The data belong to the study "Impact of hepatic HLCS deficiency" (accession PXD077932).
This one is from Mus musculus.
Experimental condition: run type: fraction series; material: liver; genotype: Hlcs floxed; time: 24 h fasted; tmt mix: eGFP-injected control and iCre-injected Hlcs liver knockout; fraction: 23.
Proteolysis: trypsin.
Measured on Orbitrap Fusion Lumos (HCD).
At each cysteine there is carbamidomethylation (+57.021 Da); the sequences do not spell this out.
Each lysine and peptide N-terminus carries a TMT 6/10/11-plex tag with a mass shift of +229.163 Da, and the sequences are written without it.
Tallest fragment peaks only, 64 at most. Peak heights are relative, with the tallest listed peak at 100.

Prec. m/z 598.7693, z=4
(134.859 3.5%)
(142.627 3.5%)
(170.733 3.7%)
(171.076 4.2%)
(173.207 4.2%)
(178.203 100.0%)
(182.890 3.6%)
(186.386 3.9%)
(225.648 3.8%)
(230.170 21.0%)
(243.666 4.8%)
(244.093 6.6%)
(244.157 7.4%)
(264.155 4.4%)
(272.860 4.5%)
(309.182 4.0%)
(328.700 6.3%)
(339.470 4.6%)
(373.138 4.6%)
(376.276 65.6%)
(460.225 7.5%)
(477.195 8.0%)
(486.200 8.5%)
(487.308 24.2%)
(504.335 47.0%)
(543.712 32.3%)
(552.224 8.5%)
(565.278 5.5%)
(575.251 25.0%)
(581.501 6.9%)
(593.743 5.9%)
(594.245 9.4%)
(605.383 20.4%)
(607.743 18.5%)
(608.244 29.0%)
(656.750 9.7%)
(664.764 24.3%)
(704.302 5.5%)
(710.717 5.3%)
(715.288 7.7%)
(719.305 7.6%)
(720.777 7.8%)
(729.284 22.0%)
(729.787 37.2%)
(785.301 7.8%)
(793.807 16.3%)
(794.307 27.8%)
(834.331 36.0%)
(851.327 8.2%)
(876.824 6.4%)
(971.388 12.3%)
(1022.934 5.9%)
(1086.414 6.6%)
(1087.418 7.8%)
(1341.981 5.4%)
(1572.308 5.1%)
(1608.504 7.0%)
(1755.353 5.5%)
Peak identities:
376.276: y1
504.335: y2
605.383: y3
460.225: b2
575.251: b3
719.305: b5
834.331: b6
971.388: b7
486.200: b7++
1086.414: b8
543.712: b8++
607.743: b9++
664.764: b10++
729.284: b11++
793.807: b12++
487.308: y2-NH3
244.157: y2-NH3++
477.195: b7-H2O++
720.777: b11-NH3++
244.093: internal-DQ
373.138: internal-NEE
230.170: tag ion
729.787: b11++ isotope
794.307: b12++ isotope
1087.418: b8 isotope
Candidate: DDDSGDHDQNEENSTQK [secure, 99%]
Mods: only the fixed ones; Formula: C88[13C]8H148N26[15N]2O43; Intensity explained: 62%; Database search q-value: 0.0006; Organism: Mus musculus; Observed mass: 2391.048 Da; Order taken from the database: D1-D2, S4-G5, N13-S14